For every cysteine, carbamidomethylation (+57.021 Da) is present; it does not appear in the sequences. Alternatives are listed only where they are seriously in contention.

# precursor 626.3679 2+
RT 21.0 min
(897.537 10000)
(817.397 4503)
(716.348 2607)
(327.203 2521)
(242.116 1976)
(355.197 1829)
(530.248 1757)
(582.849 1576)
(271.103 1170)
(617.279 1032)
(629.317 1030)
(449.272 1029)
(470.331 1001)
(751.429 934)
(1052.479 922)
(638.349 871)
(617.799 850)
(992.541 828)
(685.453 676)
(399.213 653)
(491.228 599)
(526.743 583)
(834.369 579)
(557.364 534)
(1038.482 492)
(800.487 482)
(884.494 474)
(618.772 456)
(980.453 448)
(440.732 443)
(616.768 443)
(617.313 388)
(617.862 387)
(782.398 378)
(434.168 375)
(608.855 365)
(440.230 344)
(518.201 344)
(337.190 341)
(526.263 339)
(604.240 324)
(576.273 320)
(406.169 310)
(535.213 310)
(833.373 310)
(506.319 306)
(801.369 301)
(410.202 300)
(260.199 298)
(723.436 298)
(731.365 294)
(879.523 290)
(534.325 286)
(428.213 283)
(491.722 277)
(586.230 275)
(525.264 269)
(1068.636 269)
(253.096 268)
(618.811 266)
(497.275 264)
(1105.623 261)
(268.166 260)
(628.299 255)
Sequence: SPGIPDKSPIIK (very high, 99%)
Theoretical neutral mass: 1250.7234 Da | Share of listed intensity explained: 50% | Bonds covered: 11 of 11 | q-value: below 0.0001 | Precursor neutral mass: 1250.721 Da | Stretches of unproven order: none
Peak annotations:
897.537 → y8+
327.203 → a4+
242.116 → b3+
355.197 → b4+
582.849 → y11++
449.272 → y8++
470.331 → y4+
638.349 → PDKSPI internal
992.541 → b10+
685.453 → y6+
557.364 → y5+
800.487 → y7+
617.862 → p-NH3++
782.398 → b8+
440.230 → b9++
337.190 → b4-H2O+
260.199 → y2+
879.523 → y8-H2O+
534.325 → y10++
428.213 → PDKS internal
525.264 → PDKSP internal
1105.623 → b11+
268.166 → PGI internal

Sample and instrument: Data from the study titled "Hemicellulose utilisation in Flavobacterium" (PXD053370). This sample is of Flavobacterium sp. F52 origin. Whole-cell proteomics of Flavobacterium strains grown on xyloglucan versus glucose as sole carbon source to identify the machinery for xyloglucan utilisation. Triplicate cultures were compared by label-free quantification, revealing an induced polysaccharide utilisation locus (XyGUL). Conditions of this sample: strain: DSM2064 (UW101); material: whole cells; medium: minimal A medium with xyloglucan. The proteins underwent trypsin digestion. What were the spectra measured on? Orbitrap Fusion.